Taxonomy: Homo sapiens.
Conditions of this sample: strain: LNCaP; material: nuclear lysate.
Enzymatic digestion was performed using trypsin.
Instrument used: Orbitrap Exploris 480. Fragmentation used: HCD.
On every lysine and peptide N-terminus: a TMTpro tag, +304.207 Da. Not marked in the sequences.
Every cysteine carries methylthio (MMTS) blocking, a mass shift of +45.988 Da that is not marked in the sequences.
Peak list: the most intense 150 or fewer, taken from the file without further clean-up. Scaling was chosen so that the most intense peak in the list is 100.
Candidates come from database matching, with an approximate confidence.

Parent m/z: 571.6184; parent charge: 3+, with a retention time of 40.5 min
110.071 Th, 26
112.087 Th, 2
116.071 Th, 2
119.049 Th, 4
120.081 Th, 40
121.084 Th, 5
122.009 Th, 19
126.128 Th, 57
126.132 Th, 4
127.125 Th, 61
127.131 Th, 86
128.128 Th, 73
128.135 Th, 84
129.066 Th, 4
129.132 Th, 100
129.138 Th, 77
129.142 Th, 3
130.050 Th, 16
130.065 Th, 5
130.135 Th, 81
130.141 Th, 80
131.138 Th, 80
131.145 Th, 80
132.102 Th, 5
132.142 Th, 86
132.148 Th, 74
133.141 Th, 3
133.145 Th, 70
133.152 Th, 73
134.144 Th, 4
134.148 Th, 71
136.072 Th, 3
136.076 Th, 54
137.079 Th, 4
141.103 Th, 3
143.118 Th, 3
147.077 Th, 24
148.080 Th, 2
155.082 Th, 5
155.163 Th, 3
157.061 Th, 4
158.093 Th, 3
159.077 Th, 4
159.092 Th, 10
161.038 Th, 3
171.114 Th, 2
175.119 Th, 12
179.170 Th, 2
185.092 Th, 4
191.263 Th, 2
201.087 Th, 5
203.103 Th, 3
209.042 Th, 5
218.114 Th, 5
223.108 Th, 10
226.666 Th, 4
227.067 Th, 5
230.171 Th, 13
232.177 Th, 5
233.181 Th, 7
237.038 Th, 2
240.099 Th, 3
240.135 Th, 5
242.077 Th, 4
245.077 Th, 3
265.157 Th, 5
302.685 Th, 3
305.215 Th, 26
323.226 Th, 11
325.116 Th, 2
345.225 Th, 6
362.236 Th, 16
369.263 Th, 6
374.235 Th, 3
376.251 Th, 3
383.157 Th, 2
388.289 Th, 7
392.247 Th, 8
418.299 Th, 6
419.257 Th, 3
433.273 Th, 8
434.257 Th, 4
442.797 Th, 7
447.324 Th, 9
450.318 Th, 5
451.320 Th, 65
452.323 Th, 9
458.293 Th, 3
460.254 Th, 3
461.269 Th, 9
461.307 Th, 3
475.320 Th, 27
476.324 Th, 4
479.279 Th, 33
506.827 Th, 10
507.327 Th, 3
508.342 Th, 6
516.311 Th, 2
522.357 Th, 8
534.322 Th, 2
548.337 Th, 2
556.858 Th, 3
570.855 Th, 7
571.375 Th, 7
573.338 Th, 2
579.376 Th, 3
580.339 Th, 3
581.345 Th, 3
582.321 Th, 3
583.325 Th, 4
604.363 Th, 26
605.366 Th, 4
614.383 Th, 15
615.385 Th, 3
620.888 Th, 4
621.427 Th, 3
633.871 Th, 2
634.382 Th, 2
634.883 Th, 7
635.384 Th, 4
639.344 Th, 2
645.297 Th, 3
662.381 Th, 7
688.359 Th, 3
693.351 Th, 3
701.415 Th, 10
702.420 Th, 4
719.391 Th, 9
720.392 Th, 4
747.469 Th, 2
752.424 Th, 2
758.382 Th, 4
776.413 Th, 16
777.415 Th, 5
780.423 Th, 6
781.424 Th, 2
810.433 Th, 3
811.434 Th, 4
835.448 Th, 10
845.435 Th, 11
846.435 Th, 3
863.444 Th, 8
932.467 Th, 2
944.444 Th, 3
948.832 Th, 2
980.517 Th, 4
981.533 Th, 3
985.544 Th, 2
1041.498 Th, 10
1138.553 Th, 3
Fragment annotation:
451.320  y_1
614.383  y_2
701.415  y_3
362.236  b_1
475.320  b_2
604.363  b_3
719.391  b_4
776.413  b_5
863.444  b_6
845.435  b_6-H2O
447.324  a_2
835.448  a_6
136.076  immonium Y
305.215  whole tag
126.128  reporter
126.132  reporter
127.125  reporter
127.131  reporter
128.128  reporter
128.135  reporter
129.132  reporter
129.138  reporter
129.142  reporter
130.135  reporter
130.141  reporter
131.138  reporter
131.145  reporter
132.142  reporter
132.148  reporter
133.141  reporter
133.145  reporter
133.152  reporter
134.144  reporter
134.148  reporter
137.079  immonium Y iso1
452.323  y_1 iso1
476.324  b_2 iso1
605.366  b_3 iso1
615.385  y_2 iso1
702.420  y_3 iso1
720.392  b_4 iso1
777.415  b_5 iso1
846.435  b_6-H2O iso1
Candidate: GLEDGSCSYK
Probability correct: 0.99
Close rivals: none found
PTMs: only the fixed ones; Chemical formula: C60[13C]14H119N13[15N]4O24S2; Calculated mass: 1711.8406 Da; Explained intensity: 73%; Bond coverage: 9 of 9; From protein: Heterogeneous nuclear ribonucleoprotein L (HNRNPL, P14866); Residues: 466-475; Taxon: Homo sapiens; Precursor neutral mass: 1711.833 Da; Peptide ends: one end was not made by the enzyme; Order not shown by the fragments: none